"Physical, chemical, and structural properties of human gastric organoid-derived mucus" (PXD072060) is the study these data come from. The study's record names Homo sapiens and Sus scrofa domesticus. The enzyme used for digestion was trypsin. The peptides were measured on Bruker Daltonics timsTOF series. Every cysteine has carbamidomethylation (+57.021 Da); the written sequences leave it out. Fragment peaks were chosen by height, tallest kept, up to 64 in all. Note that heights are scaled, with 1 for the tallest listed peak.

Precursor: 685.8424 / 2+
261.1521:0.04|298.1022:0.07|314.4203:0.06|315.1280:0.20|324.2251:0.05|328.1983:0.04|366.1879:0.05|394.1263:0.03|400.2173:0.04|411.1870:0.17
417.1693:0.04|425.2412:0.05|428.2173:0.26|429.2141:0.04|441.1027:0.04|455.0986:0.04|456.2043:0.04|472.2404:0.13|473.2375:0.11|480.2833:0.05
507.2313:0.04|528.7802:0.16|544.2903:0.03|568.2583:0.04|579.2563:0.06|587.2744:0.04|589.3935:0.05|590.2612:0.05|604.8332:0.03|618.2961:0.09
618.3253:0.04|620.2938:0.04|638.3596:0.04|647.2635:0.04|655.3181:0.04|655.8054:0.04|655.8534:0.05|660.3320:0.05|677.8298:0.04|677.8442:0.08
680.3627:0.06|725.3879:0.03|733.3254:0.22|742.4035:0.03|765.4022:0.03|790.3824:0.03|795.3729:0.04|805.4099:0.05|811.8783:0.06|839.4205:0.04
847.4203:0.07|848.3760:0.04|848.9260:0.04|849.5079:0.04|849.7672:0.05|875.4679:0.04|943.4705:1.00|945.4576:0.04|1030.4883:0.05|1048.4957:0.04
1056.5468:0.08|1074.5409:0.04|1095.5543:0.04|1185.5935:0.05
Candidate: GQELPLDEQWR (very high, 99%)
Modified residues: none
Theoretical neutral mass: 1369.6626 Da
Error: +5.6 ppm
Intensity explained: 51%
Neutral mass: 1369.670 Da
Identified fragments:
m/z 943.4705: y7
m/z 428.2173: b4
m/z 733.3254: y5
m/z 315.1280: b3
m/z 411.1870: b4-NH3
m/z 528.7802: y8++
m/z 472.2404: y7++
m/z 618.2961: y4
m/z 1056.5468: y8
m/z 298.1022: b3-NH3
m/z 1185.5935: y9
m/z 638.3596: b6